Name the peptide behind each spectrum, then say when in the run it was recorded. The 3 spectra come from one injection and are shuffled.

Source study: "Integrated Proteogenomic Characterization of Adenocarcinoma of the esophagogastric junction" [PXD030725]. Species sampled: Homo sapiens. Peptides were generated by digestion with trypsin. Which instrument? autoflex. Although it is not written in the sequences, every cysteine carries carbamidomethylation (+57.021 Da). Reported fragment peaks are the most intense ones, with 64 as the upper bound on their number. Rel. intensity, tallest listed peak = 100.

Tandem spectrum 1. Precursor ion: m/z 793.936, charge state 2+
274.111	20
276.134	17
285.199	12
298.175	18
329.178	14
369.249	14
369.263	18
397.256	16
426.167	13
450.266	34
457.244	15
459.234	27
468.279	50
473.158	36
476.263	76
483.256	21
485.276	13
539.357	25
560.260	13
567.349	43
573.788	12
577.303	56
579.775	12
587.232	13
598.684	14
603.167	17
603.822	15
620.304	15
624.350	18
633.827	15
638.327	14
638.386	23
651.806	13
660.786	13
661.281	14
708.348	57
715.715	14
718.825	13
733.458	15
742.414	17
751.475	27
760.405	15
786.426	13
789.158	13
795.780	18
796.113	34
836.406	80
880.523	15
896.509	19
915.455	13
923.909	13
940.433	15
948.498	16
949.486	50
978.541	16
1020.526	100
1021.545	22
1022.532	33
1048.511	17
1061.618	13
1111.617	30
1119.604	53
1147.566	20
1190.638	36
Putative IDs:
1. PSLVAVALQMTPGFR [99%]
Peak identities: {"b3": 298.175, "b5-H2O": 450.266, "y4-NH3": 459.234, "b5": 468.279, "y4": 476.263, "a6": 539.357, "b6": 567.349, "y5": 577.303, "b7": 638.386, "y6": 708.348, "b8-H2O": 733.458, "b8": 751.475, "y7": 836.406, "y8": 949.486, "y9": 1020.526, "b11": 1111.617, "y10": 1119.604, "y11": 1190.638}
Elution time: 81.9 minutes

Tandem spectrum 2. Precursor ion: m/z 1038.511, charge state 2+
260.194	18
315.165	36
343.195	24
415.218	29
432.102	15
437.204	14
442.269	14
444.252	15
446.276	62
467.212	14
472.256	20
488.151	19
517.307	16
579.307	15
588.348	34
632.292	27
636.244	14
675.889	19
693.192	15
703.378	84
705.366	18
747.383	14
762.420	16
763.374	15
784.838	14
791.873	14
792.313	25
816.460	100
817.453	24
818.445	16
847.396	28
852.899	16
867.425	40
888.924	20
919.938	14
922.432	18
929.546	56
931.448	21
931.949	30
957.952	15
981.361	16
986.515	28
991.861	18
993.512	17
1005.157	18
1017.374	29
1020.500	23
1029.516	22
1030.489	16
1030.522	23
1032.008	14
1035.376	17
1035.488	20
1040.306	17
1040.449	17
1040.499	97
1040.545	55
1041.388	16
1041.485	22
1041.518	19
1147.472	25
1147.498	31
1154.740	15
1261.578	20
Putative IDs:
1. TIQQCCENILLN[Deamidated]AAWLK [99%]
Peak identities: {"y2": 260.194, "b3": 343.195, "y3": 446.276, "y4": 517.307, "y5": 588.348, "y6": 703.378, "y7": 816.460, "y14 2+": 867.425, "y15-H2O 2+": 922.432, "y8": 929.546, "y15 2+": 931.448, "y15 2+ isotope": 931.949, "b8-NH3": 1017.374, "prec-H2O 2+": 1029.516, "b9": 1147.498}
Elution time: 74.5 minutes

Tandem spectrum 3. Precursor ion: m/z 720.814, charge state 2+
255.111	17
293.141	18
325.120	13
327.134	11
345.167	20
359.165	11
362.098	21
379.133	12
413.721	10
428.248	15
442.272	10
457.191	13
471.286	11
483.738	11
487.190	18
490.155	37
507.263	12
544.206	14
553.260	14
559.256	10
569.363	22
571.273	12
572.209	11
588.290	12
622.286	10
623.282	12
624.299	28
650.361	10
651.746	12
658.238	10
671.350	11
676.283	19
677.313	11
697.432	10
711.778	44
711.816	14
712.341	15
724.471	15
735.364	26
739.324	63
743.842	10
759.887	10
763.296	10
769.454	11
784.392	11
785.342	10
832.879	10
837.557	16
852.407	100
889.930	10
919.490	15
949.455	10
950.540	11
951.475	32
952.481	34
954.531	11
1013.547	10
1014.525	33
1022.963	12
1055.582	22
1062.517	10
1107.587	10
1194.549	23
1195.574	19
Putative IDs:
1. DMN[Deamidated]QVLDAYENK [98%]
Peak identities: {"b3": 362.098, "b4": 490.155, "y4": 553.260, "b5-NH3": 572.209, "y5": 624.299, "prec-H2O 2+": 711.816, "y6": 739.324, "y7": 852.407, "y8": 951.475, "y8 isotope": 952.481, "y9-NH3": 1062.517, "y10": 1194.549}
Elution time: 50.3 minutes